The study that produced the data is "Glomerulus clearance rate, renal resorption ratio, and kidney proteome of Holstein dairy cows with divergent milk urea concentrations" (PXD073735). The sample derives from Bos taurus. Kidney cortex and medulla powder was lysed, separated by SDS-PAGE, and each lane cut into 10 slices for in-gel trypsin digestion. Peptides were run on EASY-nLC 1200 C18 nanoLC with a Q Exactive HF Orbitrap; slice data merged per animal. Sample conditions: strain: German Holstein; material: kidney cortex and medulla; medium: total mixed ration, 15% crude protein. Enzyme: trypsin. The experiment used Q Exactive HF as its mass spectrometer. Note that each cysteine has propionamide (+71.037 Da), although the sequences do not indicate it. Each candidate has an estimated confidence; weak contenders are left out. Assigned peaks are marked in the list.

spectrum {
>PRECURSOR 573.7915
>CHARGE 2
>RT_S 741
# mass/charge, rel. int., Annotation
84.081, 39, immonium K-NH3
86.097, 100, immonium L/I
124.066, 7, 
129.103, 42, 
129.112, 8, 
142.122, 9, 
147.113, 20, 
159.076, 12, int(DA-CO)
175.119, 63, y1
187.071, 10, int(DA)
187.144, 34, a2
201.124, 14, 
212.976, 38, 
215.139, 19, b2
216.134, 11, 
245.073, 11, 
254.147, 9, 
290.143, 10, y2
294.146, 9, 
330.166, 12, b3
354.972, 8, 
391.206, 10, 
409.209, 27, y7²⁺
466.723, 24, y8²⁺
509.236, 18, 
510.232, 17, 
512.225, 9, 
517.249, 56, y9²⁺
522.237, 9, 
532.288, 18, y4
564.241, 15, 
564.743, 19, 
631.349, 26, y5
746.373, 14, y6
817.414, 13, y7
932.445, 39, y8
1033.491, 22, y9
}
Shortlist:
- ITDADVKNDR (99%)
Backbone bonds with an ion: 8 of 9; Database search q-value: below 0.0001; Protein: Large ribosomal subunit protein mL46 (MRPL46, Q3SZ22); Protein positions: 135-144; Protein's organism: Bos taurus; Residues the ladder does not order: K7-N8